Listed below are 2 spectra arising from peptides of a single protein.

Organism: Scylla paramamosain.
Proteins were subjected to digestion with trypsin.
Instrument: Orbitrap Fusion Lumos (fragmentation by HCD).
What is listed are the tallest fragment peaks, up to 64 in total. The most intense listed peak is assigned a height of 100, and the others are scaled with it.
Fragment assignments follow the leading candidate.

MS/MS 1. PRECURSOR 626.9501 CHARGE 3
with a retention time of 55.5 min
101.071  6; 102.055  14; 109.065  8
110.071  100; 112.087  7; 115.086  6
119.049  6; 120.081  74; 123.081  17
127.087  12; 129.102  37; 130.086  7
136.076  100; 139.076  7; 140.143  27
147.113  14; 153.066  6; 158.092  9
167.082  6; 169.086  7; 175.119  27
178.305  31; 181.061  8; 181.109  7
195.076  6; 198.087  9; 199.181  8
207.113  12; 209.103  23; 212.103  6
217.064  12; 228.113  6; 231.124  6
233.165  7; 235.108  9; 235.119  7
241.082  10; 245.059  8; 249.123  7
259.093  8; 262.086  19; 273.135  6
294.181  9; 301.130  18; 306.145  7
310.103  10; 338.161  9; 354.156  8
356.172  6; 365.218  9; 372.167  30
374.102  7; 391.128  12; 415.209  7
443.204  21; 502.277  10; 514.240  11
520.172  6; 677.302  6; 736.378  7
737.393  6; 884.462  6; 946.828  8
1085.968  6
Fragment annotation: y1 +K (147.113); y2 +F (294.181); y3 +A (365.218); y4 +H (502.277); y6 +AY (736.378); b2 +M[Oxidation]N (262.086); b3 +E (391.128); b4 +E (520.172); y1-H2O (129.102); y1-NH3 (130.086); b2-CH4SO (198.087); b2-NH3 (245.059); b3-NH3 (374.102); HA-CO internal (181.109); YA-CO internal (207.113); HA internal (209.103); YA internal (235.108); EE-H2O internal (241.082); EE internal (259.093); YH-CO internal (273.135); YH internal (301.130); YAA internal (306.145); HAF internal (356.172); AYH internal (372.167); AAYH internal (443.204); imm. E (102.055); imm. H (110.071); imm. F (120.081); imm. Y (136.076)
Sequences that fit:
* M[Oxidation]NEEEFIYAAYHAFK, probability 99%

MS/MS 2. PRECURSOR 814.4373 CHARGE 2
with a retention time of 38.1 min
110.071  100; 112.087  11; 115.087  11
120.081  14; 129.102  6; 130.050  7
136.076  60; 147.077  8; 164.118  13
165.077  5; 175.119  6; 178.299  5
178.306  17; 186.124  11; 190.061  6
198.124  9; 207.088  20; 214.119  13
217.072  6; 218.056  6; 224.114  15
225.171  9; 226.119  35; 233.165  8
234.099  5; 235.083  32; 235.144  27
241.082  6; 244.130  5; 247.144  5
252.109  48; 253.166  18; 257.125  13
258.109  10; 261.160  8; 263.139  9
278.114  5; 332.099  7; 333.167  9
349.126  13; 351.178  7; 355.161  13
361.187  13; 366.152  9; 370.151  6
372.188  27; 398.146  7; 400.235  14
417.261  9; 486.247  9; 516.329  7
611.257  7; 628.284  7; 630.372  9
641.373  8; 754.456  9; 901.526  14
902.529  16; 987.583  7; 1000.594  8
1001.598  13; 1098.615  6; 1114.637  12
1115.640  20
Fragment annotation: y1 +Q (147.077); y3 +PQ (372.188); y5 +RL (641.373); y6 +L (754.456); y7 +F (901.526); y8 +V (1000.594); y9 +N (1114.637); b2 +VY (263.139); b5 +NHN (628.284); y1-NH3 (130.050); y2-H2O (257.125); y2-NH3 (258.109); y3-NH3 (355.161); b5-NH3 (611.257); a2 (235.144); HNV internal (351.178); NVF internal (361.187); NHN internal (366.152); FLR internal (417.261); VFLR internal (516.329); imm. H (110.071); imm. R-NH3 (112.087); imm. F (120.081); imm. Y (136.076); y7 M+1 (902.529)
Sequences that fit:
* VYNHNVFLRLPQQ, probability 99%

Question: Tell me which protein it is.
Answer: Cryptocyanin (O3P69_003807, A0AAW0UFM7).

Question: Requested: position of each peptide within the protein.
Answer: MNEEEFIYAAYHAFK (150-164), VYNHNVFLRLPQQ (682-694).

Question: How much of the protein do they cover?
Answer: 28 of 694 amino acid residues (4%).